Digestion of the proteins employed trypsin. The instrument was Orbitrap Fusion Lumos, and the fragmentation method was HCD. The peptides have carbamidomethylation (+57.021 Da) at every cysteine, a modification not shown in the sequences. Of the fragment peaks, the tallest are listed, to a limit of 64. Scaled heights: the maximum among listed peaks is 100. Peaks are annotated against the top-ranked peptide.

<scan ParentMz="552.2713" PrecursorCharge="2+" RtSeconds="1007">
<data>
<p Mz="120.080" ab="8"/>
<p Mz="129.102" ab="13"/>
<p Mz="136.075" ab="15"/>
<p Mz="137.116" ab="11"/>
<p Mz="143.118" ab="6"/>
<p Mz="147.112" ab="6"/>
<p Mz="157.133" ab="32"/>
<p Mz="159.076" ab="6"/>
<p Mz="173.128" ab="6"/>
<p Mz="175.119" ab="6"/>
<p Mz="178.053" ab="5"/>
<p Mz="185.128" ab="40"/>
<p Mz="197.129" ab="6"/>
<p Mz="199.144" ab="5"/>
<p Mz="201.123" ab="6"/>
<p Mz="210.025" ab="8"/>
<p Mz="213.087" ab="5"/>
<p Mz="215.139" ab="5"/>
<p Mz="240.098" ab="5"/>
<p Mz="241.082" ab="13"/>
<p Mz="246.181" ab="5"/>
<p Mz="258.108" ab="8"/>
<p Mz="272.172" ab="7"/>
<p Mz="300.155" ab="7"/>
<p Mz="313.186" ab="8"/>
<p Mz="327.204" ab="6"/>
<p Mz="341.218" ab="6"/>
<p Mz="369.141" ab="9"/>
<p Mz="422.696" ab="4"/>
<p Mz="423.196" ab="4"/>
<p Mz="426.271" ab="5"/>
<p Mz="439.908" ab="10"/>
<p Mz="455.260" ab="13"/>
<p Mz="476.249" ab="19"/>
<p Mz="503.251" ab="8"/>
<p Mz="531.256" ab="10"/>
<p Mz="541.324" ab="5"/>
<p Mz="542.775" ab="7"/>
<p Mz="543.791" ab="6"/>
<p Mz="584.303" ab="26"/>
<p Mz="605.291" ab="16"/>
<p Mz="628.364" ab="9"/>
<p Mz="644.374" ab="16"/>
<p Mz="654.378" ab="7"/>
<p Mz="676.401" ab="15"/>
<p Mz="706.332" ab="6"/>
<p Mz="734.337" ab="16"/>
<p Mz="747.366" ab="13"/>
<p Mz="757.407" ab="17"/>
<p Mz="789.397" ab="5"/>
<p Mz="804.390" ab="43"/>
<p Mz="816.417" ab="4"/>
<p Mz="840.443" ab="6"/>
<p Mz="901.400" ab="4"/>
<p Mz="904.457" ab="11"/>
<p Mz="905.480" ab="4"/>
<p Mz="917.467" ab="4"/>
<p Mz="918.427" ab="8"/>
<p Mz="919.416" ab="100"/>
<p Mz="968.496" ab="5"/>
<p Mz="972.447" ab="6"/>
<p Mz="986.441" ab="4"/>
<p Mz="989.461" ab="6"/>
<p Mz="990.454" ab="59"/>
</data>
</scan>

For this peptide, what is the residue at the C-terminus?
R, arginine.

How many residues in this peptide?
Number of residues: 10.

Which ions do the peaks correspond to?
{"y3": 327.204, "y4": 455.260, "y5": 584.303, "y6": 747.366, "y7": 804.390, "y9": 990.454, "b2": 185.128, "b3": 300.155, "b9": 919.416, "y9-18": 972.447, "b9-18": 901.400, "a2": 157.133, "int EQ-18": 240.098, "int EQ": 258.108, "immonium Y": 136.075}

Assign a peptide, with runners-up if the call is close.
IADGYEQAAR[Label:13C(6)15N(4)]
Conf.: very strong, 99%
Other candidates: none

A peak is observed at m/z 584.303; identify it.
The peak at m/z 584.303 is assigned to y5, which represents the last 5 residues (EQAAR), charge 1+.